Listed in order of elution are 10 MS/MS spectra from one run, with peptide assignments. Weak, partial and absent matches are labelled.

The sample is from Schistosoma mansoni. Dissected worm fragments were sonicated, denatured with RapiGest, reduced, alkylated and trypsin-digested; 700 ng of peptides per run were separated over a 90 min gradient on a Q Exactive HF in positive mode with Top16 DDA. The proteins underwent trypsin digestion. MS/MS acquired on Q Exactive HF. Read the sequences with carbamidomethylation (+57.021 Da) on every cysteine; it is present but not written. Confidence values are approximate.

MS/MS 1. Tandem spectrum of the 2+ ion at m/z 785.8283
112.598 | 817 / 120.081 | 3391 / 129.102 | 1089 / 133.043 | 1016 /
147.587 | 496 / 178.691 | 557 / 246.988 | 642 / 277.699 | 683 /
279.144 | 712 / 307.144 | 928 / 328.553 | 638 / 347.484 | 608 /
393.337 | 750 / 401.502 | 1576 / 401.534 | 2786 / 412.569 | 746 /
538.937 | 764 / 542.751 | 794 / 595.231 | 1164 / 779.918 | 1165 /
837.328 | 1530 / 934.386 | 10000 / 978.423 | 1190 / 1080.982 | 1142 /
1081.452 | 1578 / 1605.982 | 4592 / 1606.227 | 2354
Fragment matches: 307.144 [y2 +CK]; 595.231 [y4 +CQ]; 837.328 [y6 +NQ]; 934.386 [y7 +P]; 129.102 [y1-H2O]; 120.081 [immonium F]; 133.043 [immonium C(cam)]
Possible peptides:
#1 GGFCSKPNQCQCK: probable
Neutral mass: 1569.642 Da; Residues whose order the peaks leave open: G1-K6, N8-Q9, C10-Q11, C12-K13

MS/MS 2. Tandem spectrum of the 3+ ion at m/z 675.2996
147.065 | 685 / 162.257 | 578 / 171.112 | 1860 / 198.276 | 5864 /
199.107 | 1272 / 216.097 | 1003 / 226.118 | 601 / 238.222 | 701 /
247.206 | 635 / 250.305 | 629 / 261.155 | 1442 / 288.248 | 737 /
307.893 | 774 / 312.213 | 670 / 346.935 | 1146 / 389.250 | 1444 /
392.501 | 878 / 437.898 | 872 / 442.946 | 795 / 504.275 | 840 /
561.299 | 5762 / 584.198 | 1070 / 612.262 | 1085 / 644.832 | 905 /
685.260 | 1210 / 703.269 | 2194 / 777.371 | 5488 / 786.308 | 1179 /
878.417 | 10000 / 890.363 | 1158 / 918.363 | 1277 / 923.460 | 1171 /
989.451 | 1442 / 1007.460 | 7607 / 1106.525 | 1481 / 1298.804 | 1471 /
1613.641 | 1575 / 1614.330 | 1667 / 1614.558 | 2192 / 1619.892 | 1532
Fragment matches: 261.155 [y2 +NK]; 389.250 [y3 +K]; 504.275 [y4 +D]; 561.299 [y5 +G]; 777.371 [y7 +TD]; 878.417 [y8 +T]; 1007.460 [y9 +E]; 1106.525 [y10 +V]; 199.107 [b2 +TP]; 703.269 [b7]; 918.363 [b9 +TN]; 989.451 [y9-H2O]; 685.260 [b7-H2O]; 786.308 [b8-H2O]; 171.112 [a2]; 890.363 [a9]; 216.097 [TN internal]
Possible peptides:
#1 TPEGSACTNVETTDGDKNK: secure
Neutral mass: 2022.877 Da; Residues whose order the peaks leave open: T1-P2, E3-C7, T8-N9, T13-D14, N18-K19

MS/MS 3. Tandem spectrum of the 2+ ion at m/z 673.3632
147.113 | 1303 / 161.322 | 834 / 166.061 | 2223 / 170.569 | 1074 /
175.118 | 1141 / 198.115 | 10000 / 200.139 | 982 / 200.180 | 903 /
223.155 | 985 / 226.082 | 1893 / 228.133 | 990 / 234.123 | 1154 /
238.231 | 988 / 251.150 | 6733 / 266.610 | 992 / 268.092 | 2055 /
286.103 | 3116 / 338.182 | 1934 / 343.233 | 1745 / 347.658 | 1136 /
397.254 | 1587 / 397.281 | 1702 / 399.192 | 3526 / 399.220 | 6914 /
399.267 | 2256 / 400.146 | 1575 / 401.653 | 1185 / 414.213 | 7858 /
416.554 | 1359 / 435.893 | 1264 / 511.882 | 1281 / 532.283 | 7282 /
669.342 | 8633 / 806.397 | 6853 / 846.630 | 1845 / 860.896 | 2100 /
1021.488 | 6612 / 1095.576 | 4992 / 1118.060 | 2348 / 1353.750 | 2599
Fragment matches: 147.113 [y1 +K]; 343.233 [y3 +PV]; 1095.576 [y10]; 251.150 [b2 +IH]; 338.182 [b3 +S]; 223.155 [a2]
Possible peptides:
#1 IHSVHVNSEPVK: probable
Neutral mass: 1344.712 Da; Residues whose order the peaks leave open: I1-H2, V4-E9, P10-V11

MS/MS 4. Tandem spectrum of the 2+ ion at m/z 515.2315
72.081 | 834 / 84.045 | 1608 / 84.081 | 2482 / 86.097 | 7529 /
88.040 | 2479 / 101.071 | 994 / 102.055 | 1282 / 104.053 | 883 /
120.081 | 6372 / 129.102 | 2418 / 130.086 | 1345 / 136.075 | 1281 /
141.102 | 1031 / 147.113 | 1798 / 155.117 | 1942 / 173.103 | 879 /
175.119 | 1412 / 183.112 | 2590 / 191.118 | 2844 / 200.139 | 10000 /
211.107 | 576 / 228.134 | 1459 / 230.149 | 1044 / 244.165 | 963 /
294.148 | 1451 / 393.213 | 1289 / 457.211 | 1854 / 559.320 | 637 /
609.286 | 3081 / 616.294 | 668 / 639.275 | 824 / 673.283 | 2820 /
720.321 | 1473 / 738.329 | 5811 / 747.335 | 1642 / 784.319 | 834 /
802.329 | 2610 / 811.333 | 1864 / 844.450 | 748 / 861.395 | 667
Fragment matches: 147.113 [y1 +K]; 294.148 [y2 +M[Oxidation]]; 457.211 [y3 +Y]; 673.283 [y5 +SE]; 802.329 [y6 +E]; 228.134 [b2 +NL]; 129.102 [y1-H2O]; 130.086 [y1-NH3]; 230.149 [y2-CH4SO]; 393.213 [y3-CH4SO]; 609.286 [y5-CH4SO]; 738.329 [y6-CH4SO]; 784.319 [y6-H2O]; 211.107 [b2-NH3]; 200.139 [a2]; 84.045 [immonium E-H2O]; 84.081 [immonium K-NH3]; 86.097 [immonium L/I]; 102.055 [immonium E]; 104.053 [immonium M]; 136.075 [immonium Y]
Possible peptides:
#1 NLESEYM[Oxidation]K: secure
Neutral mass: 1028.448 Da; Residues whose order the peaks leave open: N1-L2, S4-E5

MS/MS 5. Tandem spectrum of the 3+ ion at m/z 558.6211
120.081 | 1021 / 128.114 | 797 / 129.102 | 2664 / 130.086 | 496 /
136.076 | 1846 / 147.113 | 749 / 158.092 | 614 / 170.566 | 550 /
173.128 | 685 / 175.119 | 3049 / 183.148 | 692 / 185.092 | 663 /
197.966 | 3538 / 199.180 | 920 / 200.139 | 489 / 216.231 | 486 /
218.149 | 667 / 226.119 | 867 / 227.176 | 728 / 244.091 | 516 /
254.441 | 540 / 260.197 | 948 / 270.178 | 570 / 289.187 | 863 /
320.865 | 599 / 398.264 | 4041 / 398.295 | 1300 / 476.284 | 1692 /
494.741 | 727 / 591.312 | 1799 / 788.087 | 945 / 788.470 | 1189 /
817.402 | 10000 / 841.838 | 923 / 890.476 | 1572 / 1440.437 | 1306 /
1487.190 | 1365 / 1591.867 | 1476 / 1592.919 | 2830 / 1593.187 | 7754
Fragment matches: 175.119 [y1 +R]; 476.284 [y4 +TTV]; 591.312 [y5 +D]; 817.402 [y7 +PE]; 227.176 [b2 +LL]; 158.092 [y1-NH3]; 199.180 [a2]; 136.076 [immonium Y]
Possible peptides:
#1 LLQNYPQPEDTTVR: probable
Neutral mass: 1672.841 Da; Residues whose order the peaks leave open: Q3-Q7, P8-E9, T11-V13

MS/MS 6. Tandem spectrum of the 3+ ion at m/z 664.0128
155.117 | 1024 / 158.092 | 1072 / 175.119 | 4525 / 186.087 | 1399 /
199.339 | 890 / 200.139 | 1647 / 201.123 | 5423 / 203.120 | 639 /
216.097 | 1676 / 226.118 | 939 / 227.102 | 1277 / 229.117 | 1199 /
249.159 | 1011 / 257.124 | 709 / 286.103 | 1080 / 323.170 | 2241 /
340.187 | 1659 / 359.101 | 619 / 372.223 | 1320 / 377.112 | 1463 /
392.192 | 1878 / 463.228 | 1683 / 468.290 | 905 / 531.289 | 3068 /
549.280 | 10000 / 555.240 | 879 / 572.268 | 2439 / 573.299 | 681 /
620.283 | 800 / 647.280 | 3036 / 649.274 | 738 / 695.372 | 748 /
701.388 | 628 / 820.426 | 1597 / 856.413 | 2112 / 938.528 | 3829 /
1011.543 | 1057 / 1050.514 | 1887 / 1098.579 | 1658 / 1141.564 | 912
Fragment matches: 938.528 [y9]; 216.097 [b2 +SQ]; 572.268 [b5 +ENL]; 555.240 [b5-NH3]
Possible peptides:
#1 SQENLPPQSAPELVGQAKP: uncertain
Neutral mass: 1989.017 Da

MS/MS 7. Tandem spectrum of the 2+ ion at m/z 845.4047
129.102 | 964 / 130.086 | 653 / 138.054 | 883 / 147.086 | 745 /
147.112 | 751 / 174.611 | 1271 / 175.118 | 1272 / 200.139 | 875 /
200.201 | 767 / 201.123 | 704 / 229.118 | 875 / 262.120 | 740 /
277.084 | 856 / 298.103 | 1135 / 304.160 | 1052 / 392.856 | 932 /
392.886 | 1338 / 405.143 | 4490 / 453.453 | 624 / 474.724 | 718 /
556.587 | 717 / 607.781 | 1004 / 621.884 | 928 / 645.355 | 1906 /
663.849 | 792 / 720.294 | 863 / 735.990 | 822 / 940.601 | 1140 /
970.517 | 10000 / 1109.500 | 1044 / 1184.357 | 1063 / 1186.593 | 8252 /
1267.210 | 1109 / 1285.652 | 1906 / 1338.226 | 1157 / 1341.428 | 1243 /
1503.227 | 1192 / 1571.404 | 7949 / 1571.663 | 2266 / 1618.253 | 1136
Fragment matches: 175.118 [y1 +R]; 304.160 [y2 +E]; 645.355 [y5 +VIE]; 970.517 [y8 +PID]; 1186.593 [y10 +SE]; 1285.652 [y11 +V]; 277.084 [b2 +M[Oxidation]E]; 405.143 [b3 +Q]; 201.123 [ID-CO internal]; 229.118 [ID internal]
Possible peptides:
#1 M[Oxidation]EQVSEPIDVIEER: secure
Neutral mass: 1688.795 Da; Residues whose order the peaks leave open: M1-E2, S5-E6, P7-D9, V10-E12

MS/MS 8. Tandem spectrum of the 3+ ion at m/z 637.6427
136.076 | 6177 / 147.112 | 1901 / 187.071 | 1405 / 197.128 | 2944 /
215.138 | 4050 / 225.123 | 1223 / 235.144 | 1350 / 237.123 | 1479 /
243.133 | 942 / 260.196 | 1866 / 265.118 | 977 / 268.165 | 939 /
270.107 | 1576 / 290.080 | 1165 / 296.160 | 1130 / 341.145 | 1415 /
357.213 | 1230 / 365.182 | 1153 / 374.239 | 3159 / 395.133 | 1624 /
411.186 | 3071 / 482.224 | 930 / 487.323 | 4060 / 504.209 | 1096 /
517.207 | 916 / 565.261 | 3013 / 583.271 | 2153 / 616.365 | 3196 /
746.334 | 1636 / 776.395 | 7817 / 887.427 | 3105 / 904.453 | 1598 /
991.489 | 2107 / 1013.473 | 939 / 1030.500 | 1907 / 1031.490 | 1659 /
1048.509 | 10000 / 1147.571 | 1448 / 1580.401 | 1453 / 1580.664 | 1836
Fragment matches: 147.112 [y1 +K]; 260.196 [y2 +L]; 374.239 [y3 +N]; 487.323 [y4 +L]; 616.365 [y5 +E]; 776.395 [y6 +C]; 904.453 [y7 +Q]; 991.489 [y8 +S]; 1048.509 [y9 +G]; 1147.571 [y10 +V]; 243.133 [b2 +EL]; 357.213 [y3-NH3]; 887.427 [y7-NH3]; 1030.500 [y9-H2O]; 225.123 [b2-H2O]; 296.160 [b3-H2O]; 411.186 [b4-H2O]; 482.224 [b5-H2O]; 583.271 [b6-H2O]; 746.334 [b7-H2O]; 215.138 [a2]; 187.071 [AD internal]; 237.123 [TY-CO internal]; 265.118 [TY internal]; 290.080 [CE internal]; 517.207 [CELN internal]; 136.076 [immonium Y]
Possible peptides:
#1 ELADATYVGSQCELNLK: secure
Neutral mass: 1909.906 Da; Residues whose order the peaks leave open: E1-L2, A3-Y7

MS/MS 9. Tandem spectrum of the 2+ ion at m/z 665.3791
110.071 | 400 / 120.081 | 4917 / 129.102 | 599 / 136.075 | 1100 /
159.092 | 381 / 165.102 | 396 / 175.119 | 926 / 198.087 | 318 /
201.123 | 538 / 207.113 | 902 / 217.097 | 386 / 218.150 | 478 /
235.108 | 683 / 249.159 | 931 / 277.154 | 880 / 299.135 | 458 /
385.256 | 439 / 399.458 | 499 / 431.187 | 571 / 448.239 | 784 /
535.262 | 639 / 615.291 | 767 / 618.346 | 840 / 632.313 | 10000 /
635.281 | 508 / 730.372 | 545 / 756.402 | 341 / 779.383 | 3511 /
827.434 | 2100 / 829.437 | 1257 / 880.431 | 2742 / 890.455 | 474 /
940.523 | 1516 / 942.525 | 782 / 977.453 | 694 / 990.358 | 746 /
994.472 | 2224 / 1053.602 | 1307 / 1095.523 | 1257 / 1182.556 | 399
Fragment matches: 175.119 [y1 +R]; 385.256 [y3 +PL]; 756.402 [y6 +QNE]; 827.434 [y7 +A]; 940.523 [y8 +I]; 1053.602 [y9 +L]; 277.154 [b2 +LY]; 249.159 [a2]; 136.075 [immonium Y]
Possible peptides:
#1 LYLIAQNEPLR: secure
Neutral mass: 1328.744 Da; Residues whose order the peaks leave open: L1-Y2, Q6-E8, P9-L10
Apparently also in the isolation window: FSTNTFPSWSR [z=2] - 235.108 [b2]; 535.262 [y4]; 632.313 [y5]; 779.383 [y6]; 880.431 [y7]; 994.472 [y8]; 1095.523 [y9]; 1182.556 [y10]

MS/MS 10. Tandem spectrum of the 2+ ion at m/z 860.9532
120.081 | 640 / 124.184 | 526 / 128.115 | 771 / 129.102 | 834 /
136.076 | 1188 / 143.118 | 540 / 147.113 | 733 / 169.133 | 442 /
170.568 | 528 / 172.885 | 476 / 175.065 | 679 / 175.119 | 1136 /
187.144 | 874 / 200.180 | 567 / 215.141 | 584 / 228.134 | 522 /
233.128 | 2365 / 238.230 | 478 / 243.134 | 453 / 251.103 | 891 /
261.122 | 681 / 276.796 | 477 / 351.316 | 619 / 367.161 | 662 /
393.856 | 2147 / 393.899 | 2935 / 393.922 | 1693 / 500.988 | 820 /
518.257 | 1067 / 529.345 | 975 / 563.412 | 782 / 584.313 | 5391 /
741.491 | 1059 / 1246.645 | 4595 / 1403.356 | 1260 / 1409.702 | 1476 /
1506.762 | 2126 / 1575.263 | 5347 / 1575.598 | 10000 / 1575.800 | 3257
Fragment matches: 175.119 [y1 +R]; 529.345 [y4 +QIL]; 741.491 [y6 +VI]; 1246.645 [y10]; 1409.702 [y11 +Y]; 1506.762 [y12 +P]; 215.141 [b2 +TL]; 187.144 [a2]; 136.076 [immonium Y]
Possible peptides:
#1 TLPYSCEEVIQILR: probable
Neutral mass: 1719.892 Da; Residues whose order the peaks leave open: T1-L2, S5-E8, V9-I10, Q11-L13